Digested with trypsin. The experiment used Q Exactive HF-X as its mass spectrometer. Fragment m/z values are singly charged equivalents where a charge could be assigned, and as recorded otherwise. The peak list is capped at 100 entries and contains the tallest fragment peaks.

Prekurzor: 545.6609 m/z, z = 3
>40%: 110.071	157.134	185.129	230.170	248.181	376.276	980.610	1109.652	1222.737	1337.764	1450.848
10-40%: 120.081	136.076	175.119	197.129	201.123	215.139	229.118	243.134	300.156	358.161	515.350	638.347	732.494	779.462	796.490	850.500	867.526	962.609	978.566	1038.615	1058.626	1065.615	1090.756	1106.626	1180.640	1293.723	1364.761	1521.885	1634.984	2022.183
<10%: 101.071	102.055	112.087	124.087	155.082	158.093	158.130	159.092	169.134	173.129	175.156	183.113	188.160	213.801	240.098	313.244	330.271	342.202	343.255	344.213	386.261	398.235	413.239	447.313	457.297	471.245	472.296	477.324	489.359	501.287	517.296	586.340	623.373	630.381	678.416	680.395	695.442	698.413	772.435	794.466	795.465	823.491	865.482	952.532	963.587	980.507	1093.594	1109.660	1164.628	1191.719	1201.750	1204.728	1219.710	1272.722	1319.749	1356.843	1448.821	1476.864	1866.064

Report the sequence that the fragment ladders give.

A neutral mass of 1633.961 Da follows from the precursor at m/z 545.6609 with charge 3+.

In the y series, reading runs from the C-terminus and begins at water plus a proton (19.018):
y1 376.276: +357.258 = K(+229.16)
y3 695.442: +319.166 = a gap consistent with R + Y
y4 796.490: +101.048 = T
y5 867.526: +71.036 = A
y6 980.610: +113.084 = L/I
y7 1109.652: +129.042 = E
y8 1222.737: +113.085 = L/I
y9 1337.764: +115.027 = D
y10 1450.848: +113.084 = L/I
y11 1521.885: +71.037 = A
MH+ exceeds the last y ion by 113.08, corresponding to L/I

The b series is read from the N-terminus and starts from a proton (1.007):
b2 185.129: +184.122 = a gap consistent with A + L/I
b4 413.239: +228.110 = a gap consistent with D + L/I, or E + V, or M + P

Reading, N- to C-terminus: LALDLELAT[319.166 Da]K[TMT6plex] (unresolved stretches are given as masses). L = Leu or Ile.

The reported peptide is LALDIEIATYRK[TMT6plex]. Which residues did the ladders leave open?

YR accounts for the 319.166 gap (calc. 319.164).
The whole peptide comes to 1633.961 Da, against 1633.961 measured.

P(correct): 99%
Annotation: 102.06: immonium E, 112.09: immonium R-NH3, 136.08: immonium Y, 157.13: a2, 185.13: b2, 201.12: int. LD-CO, 215.14: int. IE-CO, 229.12: int. LD, 230.17: cleaved tag, 243.13: int. IE, 300.16: int. ALD, 342.20: int. LDI, 358.16: int. DIE, 376.28: y1, 413.24: b4, 471.25: int. LDIE, 515.35: y2-NH3, 678.42: y3-NH3, 695.44: y3, 779.46: y4-NH3, 796.49: y4, 850.50: y5-NH3, 867.53: y5, 963.59: y6-NH3, 980.61: y6, 1109.65: y7, 1204.73: y8-H2O, 1222.74: y8, 1319.75: y9-H2O, 1337.76: y9, 1450.85: y10, 1521.89: y11